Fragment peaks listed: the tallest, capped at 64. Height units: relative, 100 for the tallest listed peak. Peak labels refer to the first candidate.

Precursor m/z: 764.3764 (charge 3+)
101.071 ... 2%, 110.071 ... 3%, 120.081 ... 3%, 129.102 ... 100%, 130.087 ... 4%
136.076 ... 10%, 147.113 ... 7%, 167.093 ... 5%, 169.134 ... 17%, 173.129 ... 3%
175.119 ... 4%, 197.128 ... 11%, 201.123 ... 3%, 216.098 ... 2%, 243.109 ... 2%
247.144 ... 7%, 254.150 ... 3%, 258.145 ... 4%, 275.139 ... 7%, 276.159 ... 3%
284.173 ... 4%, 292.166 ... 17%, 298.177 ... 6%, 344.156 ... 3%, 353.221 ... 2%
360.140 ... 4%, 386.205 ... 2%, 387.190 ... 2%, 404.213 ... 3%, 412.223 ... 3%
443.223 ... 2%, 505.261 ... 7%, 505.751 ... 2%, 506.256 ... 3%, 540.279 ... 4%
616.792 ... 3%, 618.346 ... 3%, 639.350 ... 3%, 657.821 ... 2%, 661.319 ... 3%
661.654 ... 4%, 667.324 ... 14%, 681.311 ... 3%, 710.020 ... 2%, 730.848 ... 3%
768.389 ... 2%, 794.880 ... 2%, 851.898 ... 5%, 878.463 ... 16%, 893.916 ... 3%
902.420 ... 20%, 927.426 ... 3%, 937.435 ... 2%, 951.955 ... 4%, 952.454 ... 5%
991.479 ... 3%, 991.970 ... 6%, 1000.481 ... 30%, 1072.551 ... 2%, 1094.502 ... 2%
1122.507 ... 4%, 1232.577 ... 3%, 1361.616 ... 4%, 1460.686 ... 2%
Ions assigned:
m/z 147.113: y1
m/z 276.159: y2
m/z 404.213: y3
m/z 505.261: y4
m/z 618.346: y5
m/z 878.463: y7
m/z 1072.551: y8
m/z 1232.577: y9
m/z 616.792: y9++
m/z 1361.616: y10
m/z 681.311: y10++
m/z 1460.686: y11
m/z 730.848: y11++
m/z 794.880: y12++
m/z 851.898: y13++
m/z 902.420: y14++
m/z 951.955: y15++
m/z 1000.481: y16++
m/z 667.324: y16+++
m/z 710.020: y17+++
m/z 292.166: b2
m/z 129.102: y1-H2O
m/z 130.087: y1-NH3
m/z 258.145: y2-H2O
m/z 386.205: y3-H2O
m/z 387.190: y3-NH3
m/z 991.479: y16-H2O++
m/z 991.970: y16-NH3++
m/z 275.139: b2-NH3
m/z 169.134: internal PV-CO
m/z 173.129: internal VT-CO
m/z 197.128: internal PV
m/z 201.123: internal VT
m/z 216.098: internal TN
m/z 243.109: internal NQ
m/z 298.177: internal PVT
m/z 344.156: internal TNQ
m/z 412.223: internal PVTN
m/z 443.223: internal VTNQ
m/z 540.279: internal PVTNQ
m/z 639.350: internal PVTNQV
m/z 101.071: Imm-Q
m/z 110.071: Imm-H
m/z 136.076: Imm-Y
m/z 952.454: y15++ isotope
Candidate: YKPVTNQVEC[+57.0215]H[+57.0215]PYLTQEK - 90%
PTMs: carbamidomethylation on C10 and carbamidomethylation on H11
Elemental formula: C101H155N27O32S
Cleavages seen: 16 of 17
Observed mass: 2290.107 Da

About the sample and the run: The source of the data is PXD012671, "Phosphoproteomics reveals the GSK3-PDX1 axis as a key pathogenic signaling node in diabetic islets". Organisms in this study: Homo sapiens and Mus musculus. Sample conditions: material: pancreatic islets. Proteolysis: trypsin. The instrument in this experiment was Q Exactive; ions were fragmented by HCD.